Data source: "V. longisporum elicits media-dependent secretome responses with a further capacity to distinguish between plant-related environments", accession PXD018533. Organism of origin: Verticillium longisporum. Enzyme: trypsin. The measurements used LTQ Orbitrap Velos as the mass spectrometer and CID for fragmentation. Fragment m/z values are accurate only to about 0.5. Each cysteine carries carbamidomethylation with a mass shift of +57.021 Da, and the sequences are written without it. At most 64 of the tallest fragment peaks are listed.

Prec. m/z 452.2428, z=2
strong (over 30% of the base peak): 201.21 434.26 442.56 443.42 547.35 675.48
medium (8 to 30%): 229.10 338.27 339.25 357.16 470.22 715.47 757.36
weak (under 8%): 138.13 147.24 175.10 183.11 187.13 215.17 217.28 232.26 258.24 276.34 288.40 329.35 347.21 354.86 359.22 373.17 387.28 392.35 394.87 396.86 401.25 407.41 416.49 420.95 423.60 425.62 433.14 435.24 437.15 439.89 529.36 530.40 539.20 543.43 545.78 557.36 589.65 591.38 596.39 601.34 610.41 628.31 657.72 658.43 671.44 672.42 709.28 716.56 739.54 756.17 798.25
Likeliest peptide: VEQLASEK
How sure: 0.75
Alternatives: VEQLSAEK, probability 0.25
Interpreted peaks for the first candidate: 147.24 y1, 201.21 a2, 229.10 b2, 338.27 y6^2+, 357.16 b3, 434.26 y4, 435.24 y4 13C, 443.42 precursor-18^2+, 470.22 b4, 529.36 y5-18, 547.35 y5, 628.31 b6, 658.43 y6-17, 675.48 y6, 757.36 b7